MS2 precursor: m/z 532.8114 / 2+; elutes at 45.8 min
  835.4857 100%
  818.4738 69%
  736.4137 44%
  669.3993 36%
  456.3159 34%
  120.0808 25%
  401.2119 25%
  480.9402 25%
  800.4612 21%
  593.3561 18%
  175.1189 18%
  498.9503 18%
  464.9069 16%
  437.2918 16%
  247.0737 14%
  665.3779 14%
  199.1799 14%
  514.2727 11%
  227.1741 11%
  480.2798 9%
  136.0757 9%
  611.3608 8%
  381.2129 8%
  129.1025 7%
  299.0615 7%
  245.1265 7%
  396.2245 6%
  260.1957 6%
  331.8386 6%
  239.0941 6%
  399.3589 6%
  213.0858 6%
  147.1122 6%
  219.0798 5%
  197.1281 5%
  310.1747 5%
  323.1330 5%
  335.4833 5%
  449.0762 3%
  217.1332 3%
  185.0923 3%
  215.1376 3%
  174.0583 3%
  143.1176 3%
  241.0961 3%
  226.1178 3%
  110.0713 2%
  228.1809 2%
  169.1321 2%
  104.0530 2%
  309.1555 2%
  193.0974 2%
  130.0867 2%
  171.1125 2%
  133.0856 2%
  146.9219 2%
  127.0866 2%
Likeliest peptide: FVGPALGLYK
Reliability: 99%
Formula: C53H81N11O12
Monoisotopic mass: 1063.6066 Da
Cleavages seen: 4 of 9
Protein: Uncharacterized protein (CHLRE_05g245102v5, A0A2K3DS83)
Neutral mass: 1063.608 Da
Residues whose order the peaks leave open: F1-V2, G3-L6, G7-L8
Fragment annotation:
m/z 147.1122: y1
m/z 310.1747: y2
m/z 480.2798: y4
m/z 818.4738: y8
m/z 129.1025: y1-H2O
m/z 130.0867: y1-NH3
m/z 226.1178: int GPA
m/z 120.0808: immonium F
m/z 136.0757: immonium Y

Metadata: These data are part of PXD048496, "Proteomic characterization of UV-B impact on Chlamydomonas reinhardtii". Sample species: Chlamydomonas reinhardtii. The sample was digested using trypsin. Instrument: Q Exactive HF.